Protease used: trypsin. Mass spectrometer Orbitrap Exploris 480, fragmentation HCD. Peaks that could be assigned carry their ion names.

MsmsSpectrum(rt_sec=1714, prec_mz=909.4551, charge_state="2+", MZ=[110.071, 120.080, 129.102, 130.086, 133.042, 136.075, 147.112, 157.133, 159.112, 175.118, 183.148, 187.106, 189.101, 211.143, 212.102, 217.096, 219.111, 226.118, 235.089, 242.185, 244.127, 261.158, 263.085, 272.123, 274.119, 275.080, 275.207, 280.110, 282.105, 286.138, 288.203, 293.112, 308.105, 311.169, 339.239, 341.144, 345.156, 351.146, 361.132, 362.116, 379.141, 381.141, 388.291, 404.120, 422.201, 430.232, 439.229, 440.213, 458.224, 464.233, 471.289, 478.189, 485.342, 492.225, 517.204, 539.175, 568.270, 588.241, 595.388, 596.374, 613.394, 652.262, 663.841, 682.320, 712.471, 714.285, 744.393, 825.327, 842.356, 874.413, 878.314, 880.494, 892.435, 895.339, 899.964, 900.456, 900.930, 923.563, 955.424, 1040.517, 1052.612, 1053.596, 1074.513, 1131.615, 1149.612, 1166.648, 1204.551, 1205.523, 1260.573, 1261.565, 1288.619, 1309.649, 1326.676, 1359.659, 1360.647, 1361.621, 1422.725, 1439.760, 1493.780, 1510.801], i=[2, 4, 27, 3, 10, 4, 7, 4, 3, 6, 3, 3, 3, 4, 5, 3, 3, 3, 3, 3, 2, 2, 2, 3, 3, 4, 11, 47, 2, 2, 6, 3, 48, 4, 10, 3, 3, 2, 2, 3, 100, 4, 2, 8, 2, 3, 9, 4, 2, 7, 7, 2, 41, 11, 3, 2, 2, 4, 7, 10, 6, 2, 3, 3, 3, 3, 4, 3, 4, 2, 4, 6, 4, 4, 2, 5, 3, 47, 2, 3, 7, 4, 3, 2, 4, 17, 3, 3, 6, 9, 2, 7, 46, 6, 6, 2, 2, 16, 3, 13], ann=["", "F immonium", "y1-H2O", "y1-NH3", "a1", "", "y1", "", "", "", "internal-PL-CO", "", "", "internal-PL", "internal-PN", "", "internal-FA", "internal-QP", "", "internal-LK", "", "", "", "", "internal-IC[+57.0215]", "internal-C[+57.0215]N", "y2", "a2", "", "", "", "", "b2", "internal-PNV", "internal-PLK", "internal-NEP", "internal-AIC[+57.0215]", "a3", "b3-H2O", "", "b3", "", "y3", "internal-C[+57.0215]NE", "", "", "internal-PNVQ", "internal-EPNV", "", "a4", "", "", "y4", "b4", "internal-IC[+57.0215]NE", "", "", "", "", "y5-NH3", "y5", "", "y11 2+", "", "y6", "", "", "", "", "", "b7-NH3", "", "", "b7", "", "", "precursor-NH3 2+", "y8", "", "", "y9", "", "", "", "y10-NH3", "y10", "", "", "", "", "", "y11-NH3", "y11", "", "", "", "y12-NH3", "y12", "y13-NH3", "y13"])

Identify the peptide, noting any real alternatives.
{"C[+57.0215]FAIC[+57.0215]NEPNVQPLKK": 0.99}

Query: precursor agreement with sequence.
The expected m/z is 909.4555, making the error -0.4 ppm.

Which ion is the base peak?
m/z 379.141 is assigned as b3, that is, the first 3 residues (CFA), charge 1+.

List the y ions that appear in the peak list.
y1, y2, y3, y4, y5, y6, y8, y9, y10, y11, y12 and y13.